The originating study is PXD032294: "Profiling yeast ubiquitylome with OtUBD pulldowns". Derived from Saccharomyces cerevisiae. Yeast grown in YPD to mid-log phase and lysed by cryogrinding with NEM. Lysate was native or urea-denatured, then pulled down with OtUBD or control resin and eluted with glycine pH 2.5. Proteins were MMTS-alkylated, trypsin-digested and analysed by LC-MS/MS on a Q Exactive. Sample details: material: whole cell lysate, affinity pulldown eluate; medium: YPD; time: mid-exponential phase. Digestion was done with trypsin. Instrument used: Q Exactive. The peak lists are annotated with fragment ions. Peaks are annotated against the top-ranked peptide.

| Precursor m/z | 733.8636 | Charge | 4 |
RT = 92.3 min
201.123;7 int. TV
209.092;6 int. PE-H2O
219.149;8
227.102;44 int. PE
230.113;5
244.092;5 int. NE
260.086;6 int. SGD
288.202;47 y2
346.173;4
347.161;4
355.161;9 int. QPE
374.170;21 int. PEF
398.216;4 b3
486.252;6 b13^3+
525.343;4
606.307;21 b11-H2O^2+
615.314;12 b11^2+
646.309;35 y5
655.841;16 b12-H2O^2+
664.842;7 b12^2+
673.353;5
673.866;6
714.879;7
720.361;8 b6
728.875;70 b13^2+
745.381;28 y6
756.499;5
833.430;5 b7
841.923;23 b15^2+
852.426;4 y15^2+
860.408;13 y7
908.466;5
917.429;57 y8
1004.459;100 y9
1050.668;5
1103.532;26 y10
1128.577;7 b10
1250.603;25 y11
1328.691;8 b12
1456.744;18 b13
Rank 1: IFHQHGIHSATVQPEFVSGDVNEDIR (confidence 99%)
Mods: none
Calculated monoisotopic mass: 2931.4264 Da
Share of listed intensity explained: 92%
Bond coverage: 15 of 25
Protein: Vacuolar zinc transporter ZRC1 (ZRC1, P20107)
Protein positions: 358-383
Precursor neutral mass: 2931.425 Da